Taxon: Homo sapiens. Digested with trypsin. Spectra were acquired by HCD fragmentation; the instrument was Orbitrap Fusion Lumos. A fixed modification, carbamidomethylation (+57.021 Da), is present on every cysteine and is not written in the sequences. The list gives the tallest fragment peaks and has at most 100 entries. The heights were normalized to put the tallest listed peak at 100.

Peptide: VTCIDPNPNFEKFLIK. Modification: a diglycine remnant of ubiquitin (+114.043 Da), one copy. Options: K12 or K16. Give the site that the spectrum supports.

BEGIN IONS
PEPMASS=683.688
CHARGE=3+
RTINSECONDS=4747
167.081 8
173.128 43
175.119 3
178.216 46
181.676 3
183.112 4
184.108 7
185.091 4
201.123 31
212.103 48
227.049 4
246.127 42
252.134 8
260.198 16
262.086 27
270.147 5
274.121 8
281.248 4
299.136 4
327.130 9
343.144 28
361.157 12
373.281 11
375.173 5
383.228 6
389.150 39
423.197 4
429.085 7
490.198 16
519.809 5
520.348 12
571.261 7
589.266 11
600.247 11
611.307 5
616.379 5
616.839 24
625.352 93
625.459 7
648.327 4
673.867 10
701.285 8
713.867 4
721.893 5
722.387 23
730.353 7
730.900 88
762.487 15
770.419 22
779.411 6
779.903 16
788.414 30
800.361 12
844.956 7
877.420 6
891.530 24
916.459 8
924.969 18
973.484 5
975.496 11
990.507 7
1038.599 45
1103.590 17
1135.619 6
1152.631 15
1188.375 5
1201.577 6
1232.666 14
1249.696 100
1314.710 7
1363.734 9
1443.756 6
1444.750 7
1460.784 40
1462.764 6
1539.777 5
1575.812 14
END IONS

The modification must be on K12, not on K16, to fit y2 at 260.198, y3 at 373.281 and y4 at 520.348. VTCIDPNPNFEK[GG]FLIK, modified at K12.

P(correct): 0.99
Fragment annotation:
  260.198 y2
  373.281 y3
  520.348 y4
  762.487 y5
  891.530 y6
  1038.599 y7
  519.809 y7^2
  1152.631 y8
  1249.696 y9
  625.352 y9^2
  1363.734 y10
  1460.784 y11
  730.900 y11^2
  1575.812 y12
  788.414 y12^2
  844.956 y13^2
  924.969 y14^2
  975.496 y15^2
  201.123 b2
  361.157 b3
  589.266 b5
  800.361 b7
  1135.619 y8-NH3
  1232.666 y9-NH3
  616.839 y9-NH3^2
  1443.756 y11-NH3
  721.893 y11-H2O^2
  722.387 y11-NH3^2
  779.411 y12-H2O^2
  779.903 y12-NH3^2
  916.459 y14-NH3^2
  183.112 b2-H2O
  343.144 b3-H2O
  571.261 b5-H2O
  173.128 a2
  184.108 PN-CO internal
  212.103 PN internal
  246.127 CI-CO internal
  262.086 TC internal
  274.121 CI internal
  327.130 DPN internal
  375.173 TCI internal
  389.150 CID internal
  423.197 PNPN internal
  490.198 TCID internal
  616.379 K[GG]FLI internal
  730.353 PNFEK[GG] internal
  877.420 PNFEK[GG]F internal
  1444.750 y11-NH3 13C